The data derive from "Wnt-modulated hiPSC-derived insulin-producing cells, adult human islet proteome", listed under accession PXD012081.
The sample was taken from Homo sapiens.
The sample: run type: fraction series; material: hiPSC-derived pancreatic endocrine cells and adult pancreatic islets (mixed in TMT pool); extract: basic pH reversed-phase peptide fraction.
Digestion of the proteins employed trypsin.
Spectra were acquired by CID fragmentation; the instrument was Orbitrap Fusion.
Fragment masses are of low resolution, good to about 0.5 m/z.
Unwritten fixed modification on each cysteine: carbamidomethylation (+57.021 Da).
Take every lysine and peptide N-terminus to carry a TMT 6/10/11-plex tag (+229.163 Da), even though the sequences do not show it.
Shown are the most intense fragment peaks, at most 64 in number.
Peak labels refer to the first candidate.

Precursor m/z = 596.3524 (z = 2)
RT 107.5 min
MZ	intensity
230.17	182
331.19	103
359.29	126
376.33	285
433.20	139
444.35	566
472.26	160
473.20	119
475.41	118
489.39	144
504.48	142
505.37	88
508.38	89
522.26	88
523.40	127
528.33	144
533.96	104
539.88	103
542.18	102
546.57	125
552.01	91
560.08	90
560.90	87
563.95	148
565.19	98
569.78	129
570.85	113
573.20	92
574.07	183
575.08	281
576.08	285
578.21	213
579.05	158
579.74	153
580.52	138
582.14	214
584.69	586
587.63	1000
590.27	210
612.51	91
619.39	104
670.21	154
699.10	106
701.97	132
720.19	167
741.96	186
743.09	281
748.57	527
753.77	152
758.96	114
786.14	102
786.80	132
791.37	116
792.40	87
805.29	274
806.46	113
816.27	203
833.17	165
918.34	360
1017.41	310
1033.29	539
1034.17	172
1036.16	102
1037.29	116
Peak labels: 444.35 -> y4; 573.20 -> y5; 720.19 -> y6; 833.17 -> y7; 472.26 -> b2; 619.39 -> b3; 748.57 -> b4; 805.29 -> b5; 918.34 -> b6; 1017.41 -> b7; 331.19 -> a1; 587.63 -> p-H2O++; 806.46 -> b5 13C
Possible identities:
  ELFEGIVR (prob. 0.99)
Formula: C52[13C]4H91N12[15N]O15
Theoretical neutral mass: 1190.6862 Da
Error: +3.4 ppm
Matched intensity: 32%
Backbone bonds with an ion: 7 of 7
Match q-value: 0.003
Protein: GTP-binding protein GEM (GEM, P55040)
Residues: 230-237
Protein's organism: Homo sapiens
Stretches of unproven order: none